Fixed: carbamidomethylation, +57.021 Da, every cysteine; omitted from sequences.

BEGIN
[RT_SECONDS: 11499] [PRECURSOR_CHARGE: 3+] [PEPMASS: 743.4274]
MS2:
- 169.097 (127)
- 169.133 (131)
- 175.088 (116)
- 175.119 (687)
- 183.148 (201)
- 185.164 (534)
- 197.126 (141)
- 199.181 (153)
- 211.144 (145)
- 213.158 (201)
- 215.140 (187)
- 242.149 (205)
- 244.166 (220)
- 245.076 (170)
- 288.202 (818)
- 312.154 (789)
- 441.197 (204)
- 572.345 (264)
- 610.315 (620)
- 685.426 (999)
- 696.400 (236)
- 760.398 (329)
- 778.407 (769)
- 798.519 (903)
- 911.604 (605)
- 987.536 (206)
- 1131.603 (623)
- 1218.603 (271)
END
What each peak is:
- 175.119: y1+ +R
- 572.345: y5+
- 685.426: y6+ +I
- 798.519: y7+ +I
- 911.604: y8+ +L
- 169.097: b2+ +AP
- 610.315: b7+
- 778.407: b9+ +PA
- 1218.603: b13+
- 760.398: b9-H2O+
- 169.133: int. PV-CO
- 185.164: int. VL-CO
- 197.126: int. PV
- 213.158: int. VL
- 242.149: int. AVA
- 245.076: int. DE
- 312.154: int. PVD
- 441.197: int. PVDE
Top hit: APAVAAEPAPVDEVLIINVIAR (confidence 90%)
PTMs: none; Molecular formula: C101H170N26O30; Theoretical neutral mass: 2227.2576 Da; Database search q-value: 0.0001; Protein match: Cell division protein ZipA (zipA, Q9I3I5); Observed mass: 2227.260 Da

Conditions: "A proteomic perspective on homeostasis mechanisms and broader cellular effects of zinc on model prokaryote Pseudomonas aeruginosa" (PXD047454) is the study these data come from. The sample under study is from Pseudomonas aeruginosa PAO1. Proteins were digested with trypsin. Mass spectrometer used: Q Exactive.